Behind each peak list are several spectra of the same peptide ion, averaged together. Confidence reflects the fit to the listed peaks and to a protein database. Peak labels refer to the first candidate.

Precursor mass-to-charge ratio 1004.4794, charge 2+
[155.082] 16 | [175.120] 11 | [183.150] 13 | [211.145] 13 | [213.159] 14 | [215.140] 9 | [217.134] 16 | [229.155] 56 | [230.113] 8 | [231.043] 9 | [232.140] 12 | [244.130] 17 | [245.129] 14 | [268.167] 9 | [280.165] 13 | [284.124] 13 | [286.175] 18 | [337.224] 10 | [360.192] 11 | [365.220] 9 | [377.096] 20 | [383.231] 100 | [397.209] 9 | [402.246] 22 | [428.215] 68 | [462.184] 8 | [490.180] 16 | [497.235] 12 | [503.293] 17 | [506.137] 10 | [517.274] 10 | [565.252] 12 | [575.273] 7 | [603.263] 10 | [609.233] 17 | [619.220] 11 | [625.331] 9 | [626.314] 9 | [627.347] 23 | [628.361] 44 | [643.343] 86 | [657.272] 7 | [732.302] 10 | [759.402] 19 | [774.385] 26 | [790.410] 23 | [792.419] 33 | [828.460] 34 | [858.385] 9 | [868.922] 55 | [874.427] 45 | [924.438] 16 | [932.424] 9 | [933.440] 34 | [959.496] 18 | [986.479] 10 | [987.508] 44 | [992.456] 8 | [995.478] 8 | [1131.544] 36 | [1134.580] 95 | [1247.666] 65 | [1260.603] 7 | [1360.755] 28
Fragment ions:
- y_1 +R, 175.120
- y_2 +G, 232.140
- y_4 +AV, 402.246
- y_5 +D, 517.274
- y_7 +EI, 759.402
- y_8 +D, 874.427
- y_9 +I, 987.508
- y_10 +F, 1134.580
- y_11 +I, 1247.666
- y_12 +I, 1360.755
- y_14 2+ +PC[+305.0682], 933.440
- y_14-H2O 2+, 924.438
- precursor-H2O 2+, 995.478
- internal PC[+305.0682]I, 619.220
- internal PC[+305.0682]II, 732.302
- internal PC[+305.0682]IIFI, 992.456
Rank 1: AAPC[+305.0682]IIFIDEIDAVGR - 0.99
Molecular formula: C86H138N22O29S2
Calculated mass: 2006.9441 Da
Share of listed intensity explained: 30%
Bonds covered: 11 of 15
Species: Escherichia coli
Order taken from the database: P3-C4, E10-I11, A13-V14

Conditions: Sample species: Escherichia coli. Fragmentation by HCD.